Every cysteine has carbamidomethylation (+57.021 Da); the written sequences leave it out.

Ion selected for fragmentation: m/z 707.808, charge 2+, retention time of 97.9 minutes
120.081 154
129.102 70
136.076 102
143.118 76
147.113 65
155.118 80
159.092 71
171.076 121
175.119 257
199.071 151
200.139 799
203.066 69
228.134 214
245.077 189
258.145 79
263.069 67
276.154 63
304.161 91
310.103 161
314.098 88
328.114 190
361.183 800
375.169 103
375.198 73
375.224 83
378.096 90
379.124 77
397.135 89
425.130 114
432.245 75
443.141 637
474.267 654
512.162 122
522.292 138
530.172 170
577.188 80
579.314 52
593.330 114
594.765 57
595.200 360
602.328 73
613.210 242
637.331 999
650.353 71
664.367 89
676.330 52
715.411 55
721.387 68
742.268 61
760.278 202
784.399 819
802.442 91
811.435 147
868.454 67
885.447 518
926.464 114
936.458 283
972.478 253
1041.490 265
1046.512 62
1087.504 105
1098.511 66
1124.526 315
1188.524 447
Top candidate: (-17.03)-QSEDSTFYLGER
Estimated confidence: firm, 99%
PTMs: cyclisation to pyroglutamate on the N-terminus; Matched intensity: 57%; Cleavages seen: 10 of 11; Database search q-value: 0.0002; Protein: Ceruloplasmin (CP, P00450); Organism: Homo sapiens; Observed mass: 1413.601 Da; Stretches of unproven order: Q1-S2
Fragment matches:
120.081 154 imm. F
129.102 70 unknown
136.076 102 imm. Y
143.118 76 unknown
147.113 65 unknown
155.118 80 unknown
159.092 71 unknown
171.076 121 a(2)
175.119 257 y(1)
199.071 151 b(2)
200.139 799 unknown
203.066 69 int. DS
228.134 214 unknown
245.077 189 int. ED
258.145 79 unknown
263.069 67 unknown
276.154 63 unknown
304.161 91 y(2)
310.103 161 b(3)-18
314.098 88 unknown
328.114 190 b(3)
361.183 800 y(3)
375.169 103 unknown
375.198 73 unknown
375.224 83 unknown
378.096 90 unknown
379.124 77 unknown
397.135 89 unknown
425.130 114 b(4)-18
432.245 75 unknown
443.141 637 b(4)
474.267 654 y(4)
512.162 122 b(5)-18
522.292 138 unknown
530.172 170 b(5)
577.188 80 unknown
579.314 52 unknown
593.330 114 unknown
594.765 57 unknown
595.200 360 unknown
602.328 73 unknown
613.210 242 b(6)-18
637.331 999 y(5)
650.353 71 unknown
664.367 89 unknown
676.330 52 unknown
715.411 55 unknown
721.387 68 unknown
742.268 61 unknown
760.278 202 b(7)-18
784.399 819 y(6)
802.442 91 unknown
811.435 147 unknown
868.454 67 unknown
885.447 518 y(7)
926.464 114 unknown
936.458 283 unknown
972.478 253 y(8)
1041.490 265 unknown
1046.512 62 unknown
1087.504 105 y(9)
1098.511 66 unknown
1124.526 315 unknown
1188.524 447 unknown

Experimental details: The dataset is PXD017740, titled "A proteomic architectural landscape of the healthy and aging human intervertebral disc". The sample originates from Homo sapiens. Conditions of this sample: material: intervertebral disc; extract: 4M guanidine hydrochloride extract, tryptic peptides; fraction: high pH reversed-phase fraction 2. The protease here was trypsin. Instrument and fragmentation method: Orbitrap Fusion Lumos, HCD.